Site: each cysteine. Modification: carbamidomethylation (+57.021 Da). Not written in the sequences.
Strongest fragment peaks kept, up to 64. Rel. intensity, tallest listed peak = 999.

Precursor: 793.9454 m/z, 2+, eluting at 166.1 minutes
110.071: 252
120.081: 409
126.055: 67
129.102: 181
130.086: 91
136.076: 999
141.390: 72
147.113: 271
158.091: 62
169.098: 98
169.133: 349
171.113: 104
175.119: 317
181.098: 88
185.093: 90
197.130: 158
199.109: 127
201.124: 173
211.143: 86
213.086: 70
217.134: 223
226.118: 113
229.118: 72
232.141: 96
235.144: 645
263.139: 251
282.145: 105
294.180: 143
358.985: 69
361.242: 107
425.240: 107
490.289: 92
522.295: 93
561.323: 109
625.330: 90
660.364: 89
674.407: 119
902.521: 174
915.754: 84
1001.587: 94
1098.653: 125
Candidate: YVEPPVLDLAETLK - 0.99
Chemical formula: C74H119N15O23 | Theoretical neutral mass: 1585.8603 Da | Precursor mass error: +10.0 ppm | Share of listed intensity explained: 60% | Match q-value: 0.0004 | Source protein: Dynein-1-beta heavy chain, flagellar inner arm I1 complex (DHC10, Q9MBF8) | Protein positions: 3902-3915 | Protein's organism: Chlamydomonas reinhardtii
Ions assigned:
| m/z | ion |
|---|---|
| 147.113 | y(1) |
| 361.242 | y(3) |
| 490.289 | y(4) |
| 561.323 | y(5) |
| 674.407 | y(6) |
| 902.521 | y(8) |
| 1001.587 | y(9) |
| 263.139 | b(2) |
| 129.102 | y(1)-H2O |
| 130.086 | y(1)-NH3 |
| 235.144 | a(2) |
| 169.133 | int(PV-CO) |
| 197.130 | int(PV) |
| 201.124 | int(VE-CO) |
| 229.118 | int(VE) |
| 294.180 | int(PPV) |
| 425.240 | int(PVLD) |
| 522.295 | int(PPVLD) |
| 136.076 | imm(Y) |

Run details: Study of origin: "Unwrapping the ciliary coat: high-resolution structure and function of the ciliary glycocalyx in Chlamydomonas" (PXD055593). Source organism: Chlamydomonas reinhardtii. The study characterises the ciliary glycocalyx of Chlamydomonas reinhardtii, whose main component is the mucin-like glycoprotein FMG1B, using cryo-EM, cryo-ET and proteomics, and compares wild type with fmg1b and fmg1a-fmg1b mutants. The runs deposited here are in-source CID LC-MS/MS analyses of isolated cilia from the wild-type strain, used to identify N-glycosites of FMG1B. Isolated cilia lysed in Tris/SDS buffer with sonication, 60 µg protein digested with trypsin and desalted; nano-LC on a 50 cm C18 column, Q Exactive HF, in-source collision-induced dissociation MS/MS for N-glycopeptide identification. Recorded for this sample: strain: M32; genotype: wild type; material: isolated cilia. The digest was prepared with trypsin. The fragmentation method was HCD, and the measurements were made on Q Exactive HF.